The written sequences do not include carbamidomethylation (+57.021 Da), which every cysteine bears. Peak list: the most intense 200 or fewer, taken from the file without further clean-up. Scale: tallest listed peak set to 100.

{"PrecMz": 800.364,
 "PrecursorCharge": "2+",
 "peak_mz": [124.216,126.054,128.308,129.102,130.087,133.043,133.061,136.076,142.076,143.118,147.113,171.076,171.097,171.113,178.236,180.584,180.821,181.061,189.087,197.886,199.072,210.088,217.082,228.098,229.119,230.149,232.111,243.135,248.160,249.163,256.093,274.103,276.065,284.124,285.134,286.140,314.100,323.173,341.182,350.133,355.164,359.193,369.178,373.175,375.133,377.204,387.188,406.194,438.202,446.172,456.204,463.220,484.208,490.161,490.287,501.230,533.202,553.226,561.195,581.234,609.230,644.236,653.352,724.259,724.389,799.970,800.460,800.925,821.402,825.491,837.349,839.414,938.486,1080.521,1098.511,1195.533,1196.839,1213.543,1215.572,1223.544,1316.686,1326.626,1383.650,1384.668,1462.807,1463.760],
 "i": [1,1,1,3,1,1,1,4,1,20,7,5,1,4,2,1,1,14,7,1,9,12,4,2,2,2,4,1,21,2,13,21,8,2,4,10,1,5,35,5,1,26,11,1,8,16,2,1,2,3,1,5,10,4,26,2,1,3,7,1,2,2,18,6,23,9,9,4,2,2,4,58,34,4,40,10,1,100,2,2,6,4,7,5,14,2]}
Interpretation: ESGIN(+0.98)CVDAYLETK
Match confidence: very strong
Modified residues: deamidation on N5
Formula: C67H106N16O27S
Theoretical neutral mass: 1598.7134 Da
Backbone bonds with an ion: 12 of 13
Species: Trichoplusia ni
Order not fixed by the main ion series: E1-S2
What each peak is: y1-18 = 129.102, y1-17 = 130.087, C(cam) immonium = 133.043, Y immonium = 136.076, int(GI-28) = 143.118, y1 = 147.113, int(GI) = 171.113, a2 = 189.087, b2-18 = 199.072, b2 = 217.082, int(IN(+0.98)) = 229.119, y2-18 = 230.149, int(LE) = 243.135, y2 = 248.160, y2 isotope = 249.163, b3-18 = 256.093, b3 = 274.103, int(N(+0.98)C) = 276.065, int(GIN(+0.98)) = 286.140, int(DAY) = 350.133, y3-18 = 359.193, b4-18 = 369.178, int(SGIN(+0.98)) = 373.175, int(N(+0.98)CV) = 375.133, y3 = 377.204, b4 = 387.188, int(GIN(+0.98)C) = 446.172, int(DAYL) = 463.220, b5-18 = 484.208, int(N(+0.98)CVD) = 490.161, y4 = 490.287, b6-18 = 644.236, y5 = 653.352, y6 = 724.389, y7-18 = 821.402, y7 = 839.414, y8 = 938.486, y9 = 1098.511, y10-18 = 1195.533, y10 = 1213.543, y11 = 1326.626, y12 = 1383.650

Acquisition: Species in the dataset: Spodoptera frugiperda and Trichoplusia ni. Recorded for this sample: strain: High Five; material: cells; extract: tryptic peptides, high pH reversed-phase prefractionated; method: MaxQuant Andromeda peak list, HCD FTMS. The peptides come from proteins digested with trypsin. Where isotope peaks gave a fragment's charge, it was converted to its singly charged m/z.